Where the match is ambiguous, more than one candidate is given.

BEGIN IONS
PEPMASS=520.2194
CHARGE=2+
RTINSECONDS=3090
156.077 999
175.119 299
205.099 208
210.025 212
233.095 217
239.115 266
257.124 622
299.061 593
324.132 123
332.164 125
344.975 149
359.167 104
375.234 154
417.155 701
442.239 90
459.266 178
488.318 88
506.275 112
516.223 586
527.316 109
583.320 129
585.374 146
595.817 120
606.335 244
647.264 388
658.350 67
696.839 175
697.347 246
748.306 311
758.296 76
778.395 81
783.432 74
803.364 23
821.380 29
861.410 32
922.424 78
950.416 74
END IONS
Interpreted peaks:
156.08  y1 +H
257.12  y2 +T
417.16  y3 +C[Carbamidomethyl]
516.22  y4 +V
647.26  y5 +M
324.13  y5^2+
748.31  y6 +T
239.12  y2-H2O
205.10  internal TM-CO
233.10  internal TM
332.16  internal TMV
Ranked matches:
  SGFTMVC[Carbamidomethyl]TH 99%
Chemical formula: C43H66N12O14S2
Theoretical neutral mass: 1038.4263 Da
Error: -2.0 ppm
Intensity explained: 55%
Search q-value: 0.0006
Residues whose order the peaks leave open: S1-F3

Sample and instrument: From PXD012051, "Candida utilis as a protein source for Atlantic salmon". Organism(s): Salmo salar. Digestion: trypsin. Source instrument: Q Exactive.